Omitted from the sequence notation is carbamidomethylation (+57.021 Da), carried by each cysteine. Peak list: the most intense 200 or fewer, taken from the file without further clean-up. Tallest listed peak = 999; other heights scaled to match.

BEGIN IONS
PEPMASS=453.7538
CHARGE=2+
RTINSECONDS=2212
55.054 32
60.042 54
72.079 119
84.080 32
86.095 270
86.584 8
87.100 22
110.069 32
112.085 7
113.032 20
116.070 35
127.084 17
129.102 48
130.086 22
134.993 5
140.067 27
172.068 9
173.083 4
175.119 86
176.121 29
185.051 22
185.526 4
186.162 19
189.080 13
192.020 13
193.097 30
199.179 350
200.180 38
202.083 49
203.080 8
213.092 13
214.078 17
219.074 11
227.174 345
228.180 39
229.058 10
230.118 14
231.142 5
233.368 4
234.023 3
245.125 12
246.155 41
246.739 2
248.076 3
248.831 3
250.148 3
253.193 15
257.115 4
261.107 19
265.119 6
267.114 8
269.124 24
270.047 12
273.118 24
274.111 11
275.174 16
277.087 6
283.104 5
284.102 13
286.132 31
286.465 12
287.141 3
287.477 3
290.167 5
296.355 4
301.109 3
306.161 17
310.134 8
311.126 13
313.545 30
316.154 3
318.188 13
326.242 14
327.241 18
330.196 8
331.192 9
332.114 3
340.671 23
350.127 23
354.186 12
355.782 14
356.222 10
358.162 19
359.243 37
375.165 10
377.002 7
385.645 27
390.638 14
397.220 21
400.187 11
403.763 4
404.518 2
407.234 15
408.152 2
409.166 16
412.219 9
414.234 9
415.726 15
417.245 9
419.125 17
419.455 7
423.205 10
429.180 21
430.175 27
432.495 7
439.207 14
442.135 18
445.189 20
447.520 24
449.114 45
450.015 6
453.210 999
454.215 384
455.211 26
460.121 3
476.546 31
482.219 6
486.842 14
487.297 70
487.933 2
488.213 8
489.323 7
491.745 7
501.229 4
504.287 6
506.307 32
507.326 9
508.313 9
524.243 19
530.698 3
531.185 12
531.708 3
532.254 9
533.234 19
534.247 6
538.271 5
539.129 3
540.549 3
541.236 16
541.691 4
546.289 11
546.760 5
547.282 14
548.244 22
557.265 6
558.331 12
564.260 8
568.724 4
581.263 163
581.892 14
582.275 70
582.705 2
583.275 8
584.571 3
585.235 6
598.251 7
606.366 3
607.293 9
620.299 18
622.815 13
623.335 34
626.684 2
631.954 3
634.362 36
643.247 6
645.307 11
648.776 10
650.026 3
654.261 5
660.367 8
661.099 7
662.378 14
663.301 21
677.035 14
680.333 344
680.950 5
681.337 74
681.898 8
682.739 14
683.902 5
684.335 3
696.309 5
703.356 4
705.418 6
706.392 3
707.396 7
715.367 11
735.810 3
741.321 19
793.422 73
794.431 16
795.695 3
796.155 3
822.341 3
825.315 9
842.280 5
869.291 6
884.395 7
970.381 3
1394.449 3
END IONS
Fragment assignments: 175.119 [y1] | 524.243 [y4] | 581.263 [y5] | 680.333 [y6] | 340.671 [y6^2+] | 793.422 [y7] | 227.174 [b2] | 326.242 [b3] | 663.301 [y6-NH3] | 199.179 [a2] | 72.079 [imm(V)] | 86.095 [imm(L/I)] | 87.100 [imm(L/I) iso1] | 176.121 [y1 iso1] | 200.180 [a2 iso1] | 228.180 [b2 iso1] | 681.337 [y6 iso1] | 794.431 [y7 iso1]
Leading candidate: ILVGGYER 0.98
Formula: C41H67N11O12 | Mass error: -4.4 ppm | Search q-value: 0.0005 | Organism: Haloferax mediterranei

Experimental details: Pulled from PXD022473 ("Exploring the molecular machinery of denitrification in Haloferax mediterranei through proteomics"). Species sampled: Haloferax mediterranei ATCC 33500. Proteolysis was carried out with trypsin. Fragmentation method: CID.